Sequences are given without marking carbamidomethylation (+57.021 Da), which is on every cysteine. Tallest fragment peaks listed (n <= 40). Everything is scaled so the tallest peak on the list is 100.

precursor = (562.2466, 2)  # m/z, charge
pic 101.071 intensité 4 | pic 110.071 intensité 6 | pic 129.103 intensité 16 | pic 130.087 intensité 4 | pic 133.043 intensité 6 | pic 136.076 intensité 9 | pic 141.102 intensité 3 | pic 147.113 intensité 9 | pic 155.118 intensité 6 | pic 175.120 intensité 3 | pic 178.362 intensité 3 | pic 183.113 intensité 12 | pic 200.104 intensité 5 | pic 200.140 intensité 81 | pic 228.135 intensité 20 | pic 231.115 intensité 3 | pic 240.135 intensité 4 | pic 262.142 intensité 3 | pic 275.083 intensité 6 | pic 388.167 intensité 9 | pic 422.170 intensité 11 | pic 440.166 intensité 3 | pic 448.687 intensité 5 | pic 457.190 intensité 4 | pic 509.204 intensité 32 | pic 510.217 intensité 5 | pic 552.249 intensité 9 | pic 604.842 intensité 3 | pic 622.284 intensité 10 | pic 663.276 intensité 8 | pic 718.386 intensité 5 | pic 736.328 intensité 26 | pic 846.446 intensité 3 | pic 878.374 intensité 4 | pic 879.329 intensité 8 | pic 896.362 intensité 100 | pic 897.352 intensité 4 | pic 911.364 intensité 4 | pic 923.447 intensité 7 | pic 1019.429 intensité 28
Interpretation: NICNISCDK
Confidence: 99%
Formula: C43H74N14O17S2; Calculated mass: 1122.4798 Da; Error: -1.0 ppm; Explained intensity: 71%; Bonds covered: 7 of 8; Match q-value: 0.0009; Source protein: Alpha-lactalbumin (LALBA, P00711); Protein positions: 90-98; Species: Bos taurus; Cleavage: one end was not made by the enzyme
Interpreted peaks:
pic 101.071 intensité 4 ? | pic 110.071 intensité 6 ? | pic 129.103 intensité 16 y1-H2O | pic 130.087 intensité 4 y1-NH3 | pic 133.043 intensité 6 imm C(cam) | pic 136.076 intensité 9 ? | pic 141.102 intensité 3 ? | pic 147.113 intensité 9 y1 | pic 155.118 intensité 6 ? | pic 175.120 intensité 3 ? | pic 178.362 intensité 3 ? | pic 183.113 intensité 12 ? | pic 200.104 intensité 5 ? | pic 200.140 intensité 81 a2 | pic 228.135 intensité 20 b2 | pic 231.115 intensité 3 ? | pic 240.135 intensité 4 ? | pic 262.142 intensité 3 y2 | pic 275.083 intensité 6 int. CN | pic 388.167 intensité 9 b3 | pic 422.170 intensité 11 y3 | pic 440.166 intensité 3 y7-NH3²⁺ | pic 448.687 intensité 5 y7²⁺ | pic 457.190 intensité 4 ? | pic 509.204 intensité 32 y4 | pic 510.217 intensité 5 ? | pic 552.249 intensité 9 ? | pic 604.842 intensité 3 ? | pic 622.284 intensité 10 y5 | pic 663.276 intensité 8 ? | pic 718.386 intensité 5 ? | pic 736.328 intensité 26 y6 | pic 846.446 intensité 3 ? | pic 878.374 intensité 4 ? | pic 879.329 intensité 8 y7-NH3 | pic 896.362 intensité 100 y7 | pic 897.352 intensité 4 ? | pic 911.364 intensité 4 ? | pic 923.447 intensité 7 ? | pic 1019.429 intensité 28 ?

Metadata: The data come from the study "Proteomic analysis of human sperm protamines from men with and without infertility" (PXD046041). The sample derives from Homo sapiens. Conditions of this sample: material: sperm; extract: acid-extracted protamines, gel bands of protamine 1 and 2. The protease here was trypsin. Spectra from Orbitrap Fusion Lumos.